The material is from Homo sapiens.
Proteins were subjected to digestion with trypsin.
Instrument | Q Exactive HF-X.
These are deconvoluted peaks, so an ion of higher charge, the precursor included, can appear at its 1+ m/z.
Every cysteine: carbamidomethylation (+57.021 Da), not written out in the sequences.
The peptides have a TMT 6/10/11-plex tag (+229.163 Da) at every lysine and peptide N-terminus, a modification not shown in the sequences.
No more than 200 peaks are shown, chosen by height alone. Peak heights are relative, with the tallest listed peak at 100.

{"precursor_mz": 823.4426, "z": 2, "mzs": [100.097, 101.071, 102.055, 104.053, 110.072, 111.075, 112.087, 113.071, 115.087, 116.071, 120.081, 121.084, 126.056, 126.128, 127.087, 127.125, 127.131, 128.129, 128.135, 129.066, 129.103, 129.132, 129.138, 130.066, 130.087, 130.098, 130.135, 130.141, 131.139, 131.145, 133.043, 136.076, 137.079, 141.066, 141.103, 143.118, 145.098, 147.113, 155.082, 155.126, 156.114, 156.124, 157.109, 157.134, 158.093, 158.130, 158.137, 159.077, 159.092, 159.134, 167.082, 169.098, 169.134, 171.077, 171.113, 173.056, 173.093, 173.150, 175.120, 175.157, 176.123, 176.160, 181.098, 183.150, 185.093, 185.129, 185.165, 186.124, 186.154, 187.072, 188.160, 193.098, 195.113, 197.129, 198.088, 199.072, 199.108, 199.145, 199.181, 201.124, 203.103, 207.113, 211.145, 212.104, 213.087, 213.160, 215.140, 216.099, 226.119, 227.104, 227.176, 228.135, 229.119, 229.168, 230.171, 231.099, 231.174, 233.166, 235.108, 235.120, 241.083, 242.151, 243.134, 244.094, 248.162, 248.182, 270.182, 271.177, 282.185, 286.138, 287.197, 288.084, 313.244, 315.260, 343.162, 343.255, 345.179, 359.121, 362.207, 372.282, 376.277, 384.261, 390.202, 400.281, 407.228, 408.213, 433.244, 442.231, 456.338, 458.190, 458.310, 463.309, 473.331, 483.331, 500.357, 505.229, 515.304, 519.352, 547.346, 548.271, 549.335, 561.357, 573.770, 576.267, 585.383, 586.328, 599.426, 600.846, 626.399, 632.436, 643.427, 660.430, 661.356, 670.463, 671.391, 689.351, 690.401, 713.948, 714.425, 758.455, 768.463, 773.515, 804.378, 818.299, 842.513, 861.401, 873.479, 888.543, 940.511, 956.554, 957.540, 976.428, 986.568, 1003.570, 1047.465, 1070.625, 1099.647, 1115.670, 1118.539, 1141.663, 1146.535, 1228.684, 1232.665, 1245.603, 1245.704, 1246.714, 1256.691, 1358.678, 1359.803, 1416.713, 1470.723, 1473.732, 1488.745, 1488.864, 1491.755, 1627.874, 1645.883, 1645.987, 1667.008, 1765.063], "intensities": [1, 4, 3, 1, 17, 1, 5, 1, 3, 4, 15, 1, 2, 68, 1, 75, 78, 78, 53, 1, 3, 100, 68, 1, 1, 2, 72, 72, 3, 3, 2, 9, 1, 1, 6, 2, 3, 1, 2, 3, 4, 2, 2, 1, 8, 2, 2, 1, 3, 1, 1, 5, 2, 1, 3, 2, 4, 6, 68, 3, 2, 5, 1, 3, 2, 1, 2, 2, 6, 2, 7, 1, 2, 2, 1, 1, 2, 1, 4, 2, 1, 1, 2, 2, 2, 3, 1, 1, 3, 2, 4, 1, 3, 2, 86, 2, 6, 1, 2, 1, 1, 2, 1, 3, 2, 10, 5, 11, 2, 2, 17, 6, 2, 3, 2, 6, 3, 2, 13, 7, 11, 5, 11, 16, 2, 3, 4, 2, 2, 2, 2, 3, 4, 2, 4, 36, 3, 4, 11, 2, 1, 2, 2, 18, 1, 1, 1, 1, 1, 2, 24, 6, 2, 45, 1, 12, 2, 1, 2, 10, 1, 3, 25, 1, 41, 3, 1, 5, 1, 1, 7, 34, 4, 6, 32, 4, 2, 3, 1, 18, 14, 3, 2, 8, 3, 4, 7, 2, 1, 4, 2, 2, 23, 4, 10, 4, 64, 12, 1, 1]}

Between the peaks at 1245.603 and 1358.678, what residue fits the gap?
The residue matching the gap of 113.075 is leucine or isoleucine (L/I), residue mass 113.084.

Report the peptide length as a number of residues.
Number of residues: 13.

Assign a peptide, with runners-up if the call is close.
CDALDGDAVVLLR - 0.99

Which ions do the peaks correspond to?
175.120	y1
500.357	y4
599.426	y5
670.463	y6
842.513	y8
957.540	y9
1070.625	y10
1141.663	y11
1256.691	y12
390.202	b1
505.229	b2
576.267	b3
689.351	b4
804.378	b5
861.401	b6
976.428	b7
1047.465	b8
1146.535	b9
1245.603	b10
1358.678	b11
157.109	y1-H2O
158.093	y1-NH3
271.177	y2-NH3
384.261	y3-NH3
483.331	y4-NH3
768.463	y7-NH3
940.511	y9-NH3
362.207	a1
548.271	a3
661.356	a4
1118.539	a9
1645.883	parent
143.118	int. AV-CO
157.134	int. AL-CO
159.077	int. DA-CO
171.113	int. AV
173.056	int. DG
185.129	int. AL
185.165	int. VL-CO
187.072	int. DA
199.145	int. VV
199.181	int. LL-CO
201.124	int. LD-CO
213.160	int. VL
227.176	int. LL
229.119	int. LD
244.094	int. GDA
270.182	int. AVV
288.084	int. DGD
343.162	int. GDAV
359.121	int. DGDA
112.087	imm(R-NH3)
133.043	imm(C(cam))
230.171	intact tag
126.128	reporter
127.125	reporter
127.131	reporter
128.129	reporter
128.135	reporter
129.132	reporter
129.138	reporter
130.135	reporter
130.141	reporter
131.139	reporter
131.145	reporter
176.123	y1 M+1
231.174	intact tag M+1

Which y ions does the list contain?
y1, y4, y5, y6, y8, y9, y10, y11 and y12.

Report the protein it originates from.
Ribitol 5-phosphate transferase FKRP (FKRP, Q9H9S5), residues 191 to 203.

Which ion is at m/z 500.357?
The signal at m/z 500.357 corresponds to y4, namely the last 4 residues (VLLR), charge 1+.

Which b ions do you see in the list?
b1, b2, b3, b4, b5, b6, b7, b8, b9, b10 and b11.